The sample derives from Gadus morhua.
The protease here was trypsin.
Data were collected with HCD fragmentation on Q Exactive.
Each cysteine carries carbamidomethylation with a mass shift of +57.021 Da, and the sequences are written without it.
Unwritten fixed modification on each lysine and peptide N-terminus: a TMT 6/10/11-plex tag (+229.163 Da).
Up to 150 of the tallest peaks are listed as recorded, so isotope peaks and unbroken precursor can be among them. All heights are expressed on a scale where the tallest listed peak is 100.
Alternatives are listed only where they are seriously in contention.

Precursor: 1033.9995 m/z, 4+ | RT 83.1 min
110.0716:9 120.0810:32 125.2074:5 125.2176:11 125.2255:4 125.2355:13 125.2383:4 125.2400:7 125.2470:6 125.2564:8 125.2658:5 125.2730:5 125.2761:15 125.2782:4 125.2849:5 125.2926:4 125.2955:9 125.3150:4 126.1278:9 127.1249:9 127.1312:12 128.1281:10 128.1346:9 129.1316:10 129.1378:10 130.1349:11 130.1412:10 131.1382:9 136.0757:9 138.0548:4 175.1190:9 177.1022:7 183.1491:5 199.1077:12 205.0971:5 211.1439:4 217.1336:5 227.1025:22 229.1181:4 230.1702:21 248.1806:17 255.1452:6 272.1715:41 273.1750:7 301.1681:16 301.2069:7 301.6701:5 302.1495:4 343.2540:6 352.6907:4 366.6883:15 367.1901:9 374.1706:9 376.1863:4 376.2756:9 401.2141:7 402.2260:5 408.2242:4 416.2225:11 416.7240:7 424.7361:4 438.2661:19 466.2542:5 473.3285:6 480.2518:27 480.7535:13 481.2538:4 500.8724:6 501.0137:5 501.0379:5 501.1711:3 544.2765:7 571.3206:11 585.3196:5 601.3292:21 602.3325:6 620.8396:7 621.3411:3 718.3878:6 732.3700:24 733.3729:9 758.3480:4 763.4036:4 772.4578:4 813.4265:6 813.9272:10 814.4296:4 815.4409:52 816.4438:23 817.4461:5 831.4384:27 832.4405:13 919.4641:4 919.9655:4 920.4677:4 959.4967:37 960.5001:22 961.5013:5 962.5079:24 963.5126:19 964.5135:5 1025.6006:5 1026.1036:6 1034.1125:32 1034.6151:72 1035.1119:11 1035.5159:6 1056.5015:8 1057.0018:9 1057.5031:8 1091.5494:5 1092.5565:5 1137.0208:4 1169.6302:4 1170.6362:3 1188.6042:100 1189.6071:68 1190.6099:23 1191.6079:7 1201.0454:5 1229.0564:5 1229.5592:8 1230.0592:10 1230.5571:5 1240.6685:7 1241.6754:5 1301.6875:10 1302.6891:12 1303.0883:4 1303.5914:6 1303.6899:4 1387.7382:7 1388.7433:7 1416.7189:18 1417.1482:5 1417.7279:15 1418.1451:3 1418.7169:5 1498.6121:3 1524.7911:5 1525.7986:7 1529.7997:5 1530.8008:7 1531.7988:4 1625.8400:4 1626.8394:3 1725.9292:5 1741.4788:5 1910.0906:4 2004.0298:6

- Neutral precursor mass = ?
  Take the m/z, subtract 1.00728, multiply what remains by 4, and you get 4131.969 Da.

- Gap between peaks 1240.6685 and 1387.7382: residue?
  They sit 147.0697 apart, and that matches phenylalanine (F) (residue mass 147.0684).

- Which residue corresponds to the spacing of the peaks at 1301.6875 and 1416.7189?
  Observed difference: 115.0314. Matching residue: aspartate (D). Residue mass: 115.0269.

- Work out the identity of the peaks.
  110.0716 immonium H; 120.0810 immonium F; 126.1278 tag reporter; 127.1249 tag reporter; 127.1312 tag reporter; 128.1281 tag reporter; 128.1346 tag reporter; 129.1316 tag reporter; 129.1378 tag reporter; 130.1349 tag reporter; 130.1412 tag reporter; 131.1382 tag reporter; 136.0757 immonium Y; 175.1190 y1; 177.1022 internal GF-CO; 183.1491 internal PL-CO; 199.1077 internal TP; 205.0971 internal GF; 211.1439 internal PL; 227.1025 internal PE; 229.1181 internal ID; 230.1702 intact tag; 255.1452 y2-NH3; 272.1715 y2; 273.1750 y2+i; 301.1681 b3^2; 301.2069 b1; 301.6701 b3^2+i; 302.1495 internal PFG; 366.6883 b4^2; 367.1901 b4^2+i; 374.1706 internal PEF; 376.1863 internal FID; 401.2141 y3; 408.2242 y7^2; 416.2225 b5^2; 416.7240 b5^2+i; 438.2661 b2; 480.2518 b6^2; 480.7535 b6^2+i; 481.2538 b6^2+2i; 544.2765 internal PFGLE; 571.3206 y5; 585.3196 b8^2; 601.3292 b3; 602.3325 b3+i; 620.8396 b9^2; 621.3411 b9^2+i; 718.3878 y6; 732.3700 b4; 733.3729 b4+i; 813.4265 b12^2; 813.9272 b12^2+i; 814.4296 b12^2+2i; 815.4409 y7; 816.4438 y7+i; 817.4461 y7+2i; 831.4384 b5; 832.4405 b5+i; 919.4641 b14^2; 919.9655 b14^2+i; 920.4677 b14^2+2i; 959.4967 b6; 960.5001 b6+i; 961.5013 b6+2i; 962.5079 y8; 963.5126 y8+i; 964.5135 y8+2i; 1056.5015 b16^2; 1057.0018 b16^2+i; 1057.5031 b16^2+2i; 1091.5494 y9; 1092.5565 y9+i; 1169.6302 b8; 1170.6362 b8+i; 1188.6042 y10; 1189.6071 y10+i; 1190.6099 y10+2i; 1191.6079 y10+3i; 1229.0564 b19^2; 1229.5592 b19^2+i; 1230.0592 b19^2+2i; 1230.5571 b19^2+3i; 1240.6685 b9; 1241.6754 b9+i; 1301.6875 y11; 1302.6891 y11+i; 1303.6899 y11+2i; 1387.7382 b10; 1388.7433 b10+i; 1416.7189 y12; 1417.7279 y12+i; 1524.7911 b11; 1525.7986 b11+i; 1529.7997 y13; 1530.8008 y13+i; 1531.7988 y13+2i; 1625.8400 b12; 1626.8394 b12+i

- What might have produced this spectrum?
  AHYMVQPLAFHTPDCNCQGFIDLPEFPFGLEPR, high, 99%